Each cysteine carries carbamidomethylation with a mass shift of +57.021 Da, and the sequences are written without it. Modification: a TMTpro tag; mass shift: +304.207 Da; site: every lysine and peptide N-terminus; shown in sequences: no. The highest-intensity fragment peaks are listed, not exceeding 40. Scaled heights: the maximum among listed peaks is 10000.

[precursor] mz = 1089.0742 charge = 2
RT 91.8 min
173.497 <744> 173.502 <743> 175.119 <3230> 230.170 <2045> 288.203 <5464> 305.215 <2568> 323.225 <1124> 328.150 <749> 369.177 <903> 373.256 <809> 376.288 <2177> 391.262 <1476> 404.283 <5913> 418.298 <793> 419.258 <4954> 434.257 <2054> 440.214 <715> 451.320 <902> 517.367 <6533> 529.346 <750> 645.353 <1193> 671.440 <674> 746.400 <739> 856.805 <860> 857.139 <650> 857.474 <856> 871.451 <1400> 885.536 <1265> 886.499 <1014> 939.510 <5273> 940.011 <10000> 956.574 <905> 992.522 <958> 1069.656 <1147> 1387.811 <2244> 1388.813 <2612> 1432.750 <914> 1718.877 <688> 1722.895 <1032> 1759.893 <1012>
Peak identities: y1+ +R at 175.119, y2+ +L at 288.203, b1+ +N at 419.258, b3+ +PE at 645.353, b4+ +T at 746.400, a1+ at 391.262, int PET at 328.150, tag ion at 305.215
Top hit: NPETPTELQFIEADLR [highly likely, 90%]
Modifications: only the fixed ones; Elemental formula: C90[13C]7H154N22[15N]2O32; Calculated mass: 2176.1337 Da; Error: +0.1 ppm; Matched intensity: 25%; Cleavages seen: 5 of 15; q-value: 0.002; From protein: Spectrin repeat containing nuclear envelope protein 1 (Syne1, A0ABK0LEP2); Species: Rattus norvegicus; Neutral mass: 2176.134 Da; Order taken from the database: P2-E3, P5-D14

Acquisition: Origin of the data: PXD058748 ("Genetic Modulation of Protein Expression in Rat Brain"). Sample origin: Rattus norvegicus. Experimental condition: material: whole brain. Enzyme used for proteolysis: trypsin. Mass spectrometer: Orbitrap Fusion. Fragmentation method: HCD.